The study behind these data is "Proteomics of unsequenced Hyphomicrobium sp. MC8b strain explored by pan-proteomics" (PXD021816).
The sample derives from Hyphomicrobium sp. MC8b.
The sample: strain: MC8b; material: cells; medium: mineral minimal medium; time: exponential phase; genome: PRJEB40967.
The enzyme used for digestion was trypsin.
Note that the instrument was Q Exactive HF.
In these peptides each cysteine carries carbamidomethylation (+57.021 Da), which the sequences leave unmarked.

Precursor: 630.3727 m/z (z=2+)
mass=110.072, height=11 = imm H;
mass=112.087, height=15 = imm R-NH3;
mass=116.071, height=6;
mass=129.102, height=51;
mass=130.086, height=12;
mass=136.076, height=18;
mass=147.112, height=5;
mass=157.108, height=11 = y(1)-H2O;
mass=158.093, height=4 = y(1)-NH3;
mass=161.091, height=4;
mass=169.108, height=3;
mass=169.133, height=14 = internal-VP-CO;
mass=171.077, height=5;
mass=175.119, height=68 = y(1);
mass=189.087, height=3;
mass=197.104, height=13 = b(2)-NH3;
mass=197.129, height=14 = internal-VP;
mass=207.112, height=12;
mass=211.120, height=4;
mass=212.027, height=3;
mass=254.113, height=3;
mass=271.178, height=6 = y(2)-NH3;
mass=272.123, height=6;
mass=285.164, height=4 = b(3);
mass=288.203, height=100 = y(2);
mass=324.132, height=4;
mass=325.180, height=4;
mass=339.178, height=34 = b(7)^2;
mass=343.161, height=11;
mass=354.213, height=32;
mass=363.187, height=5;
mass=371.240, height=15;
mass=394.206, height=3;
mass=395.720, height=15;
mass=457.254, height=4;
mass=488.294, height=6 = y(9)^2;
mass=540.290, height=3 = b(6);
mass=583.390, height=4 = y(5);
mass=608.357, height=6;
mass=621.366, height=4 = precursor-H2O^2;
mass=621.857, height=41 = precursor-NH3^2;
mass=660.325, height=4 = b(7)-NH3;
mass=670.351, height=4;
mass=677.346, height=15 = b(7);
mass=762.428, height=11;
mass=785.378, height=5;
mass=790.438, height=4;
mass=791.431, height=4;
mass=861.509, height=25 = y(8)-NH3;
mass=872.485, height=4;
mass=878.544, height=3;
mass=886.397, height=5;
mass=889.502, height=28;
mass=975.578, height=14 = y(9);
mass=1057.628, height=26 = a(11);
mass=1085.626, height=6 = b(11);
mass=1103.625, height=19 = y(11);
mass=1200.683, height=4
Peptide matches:
1) RGAPTGHVVPIR (confidence 90%)
Monoisotopic mass: 1258.7258 Da; Error: +4.0 ppm; Explained intensity: 60%; Bond coverage: 6 of 11; Protein: Formate--tetrahydrofolate ligase (fhs, N0BG70); Location: 502-513; Observed mass: 1258.731 Da; Residues whose order the peaks leave open: G2-A3, P4-G6, V8-P10